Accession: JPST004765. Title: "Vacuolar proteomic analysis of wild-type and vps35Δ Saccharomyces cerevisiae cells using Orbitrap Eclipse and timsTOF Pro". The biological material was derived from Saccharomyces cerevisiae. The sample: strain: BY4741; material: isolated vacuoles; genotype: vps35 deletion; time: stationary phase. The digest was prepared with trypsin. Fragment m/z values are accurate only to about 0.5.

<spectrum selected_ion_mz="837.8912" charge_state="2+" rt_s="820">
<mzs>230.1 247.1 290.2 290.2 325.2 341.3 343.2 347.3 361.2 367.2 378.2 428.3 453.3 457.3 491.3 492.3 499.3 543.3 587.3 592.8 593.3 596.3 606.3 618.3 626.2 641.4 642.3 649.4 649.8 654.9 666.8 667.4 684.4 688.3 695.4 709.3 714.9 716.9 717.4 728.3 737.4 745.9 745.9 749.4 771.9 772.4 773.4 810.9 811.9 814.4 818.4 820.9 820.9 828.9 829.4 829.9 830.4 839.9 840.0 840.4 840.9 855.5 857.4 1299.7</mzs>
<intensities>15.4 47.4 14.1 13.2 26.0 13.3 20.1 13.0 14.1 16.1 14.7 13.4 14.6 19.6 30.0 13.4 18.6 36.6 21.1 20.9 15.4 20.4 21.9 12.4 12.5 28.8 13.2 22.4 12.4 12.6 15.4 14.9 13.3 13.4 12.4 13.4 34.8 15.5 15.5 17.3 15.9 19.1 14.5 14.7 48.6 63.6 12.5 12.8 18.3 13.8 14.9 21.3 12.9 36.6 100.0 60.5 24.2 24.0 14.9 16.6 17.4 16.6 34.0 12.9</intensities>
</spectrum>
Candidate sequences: {"LASASSSLTHNDLMNN": 0.99}
Modifications: none; Elemental formula: C67H111N21O27S; Calculated monoisotopic mass: 1673.7679 Da; Taxon: Saccharomyces cerevisiae; Termini: one end was not made by the enzyme
Peak identities: y2 at 247.1, y3 at 378.2, y4 at 491.3, y5 at 606.3, y7 at 857.4, y12^2 at 666.8, y14^2 at 745.9, b4 at 343.2, b8 at 717.4, b9 at 818.4, b14^2 at 714.9, b15^2 at 771.9, y2-NH3 at 230.1, y3-NH3 at 361.2, y7-NH3 at 840.4, b4-H2O at 325.2, b6-H2O at 499.3, prec-H2O^2 at 828.9, y4 isotope at 492.3